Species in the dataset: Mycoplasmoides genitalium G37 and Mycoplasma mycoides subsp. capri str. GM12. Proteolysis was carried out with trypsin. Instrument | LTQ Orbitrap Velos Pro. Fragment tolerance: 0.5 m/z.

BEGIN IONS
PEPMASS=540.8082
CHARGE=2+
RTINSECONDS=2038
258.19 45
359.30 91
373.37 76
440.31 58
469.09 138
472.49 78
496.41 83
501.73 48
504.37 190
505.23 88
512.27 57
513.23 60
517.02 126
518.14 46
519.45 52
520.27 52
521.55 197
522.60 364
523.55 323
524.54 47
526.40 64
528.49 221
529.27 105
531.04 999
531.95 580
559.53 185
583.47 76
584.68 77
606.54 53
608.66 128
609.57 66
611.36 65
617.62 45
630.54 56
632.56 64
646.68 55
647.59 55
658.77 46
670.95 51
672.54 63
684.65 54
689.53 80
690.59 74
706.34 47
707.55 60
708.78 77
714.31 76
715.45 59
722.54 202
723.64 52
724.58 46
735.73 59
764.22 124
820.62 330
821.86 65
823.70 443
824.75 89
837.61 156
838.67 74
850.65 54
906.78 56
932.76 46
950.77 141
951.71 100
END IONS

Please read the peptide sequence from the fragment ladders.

Taking the precursor at m/z 540.8082 with its charge of 2+, we get a neutral mass of 1079.602 Da.

Start at 19.018 (water plus a proton) and follow the y series from the C-terminus:
y 373.37: +354.35 = a gap (residues unknown)
y 472.49: +99.12 = V
y 559.53: +87.04 = S
y 722.54: +163.01 = Y
y 823.70: +101.16 = T
What is left from the last y ion to MH+: 256.91 = perhaps A + W, or C(+57.02) + P, or E + K/Q, or R + T (order unknown)

b ions in order from the N-terminus, measured from a proton (1.007):
b 359.30: +358.29 = a gap (residues unknown)
b 522.60: +163.30 = Y
b 906.78: +384.18 = a gap (residues unknown)
From the final b ion to the whole peptide (MH+ minus water): 155.82 = R

The complement of y 373.37 lies 198.53 from b 906.78: perhaps P + T, or V + V (order unknown)

What the steps support is <gap 256.91>TYSV<gap 198.53>R; they leave the rest open.

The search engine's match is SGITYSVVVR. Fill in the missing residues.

SGI weighs 257.138, for the gap of 256.91.
VV weighs 198.137, for the gap of 198.53.
The whole peptide comes to 1079.598 Da, against 1079.602 measured.

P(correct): 99%
Fragment annotation: b4 (359.30), y3 (373.37), y8^2 (469.09), y4 (472.49), b5-H2O (504.37), b5 (522.60), y5 (559.53), y6 (722.54), y6 iso1 (723.64), y7 (823.70), y7 iso1 (824.75), b9 (906.78)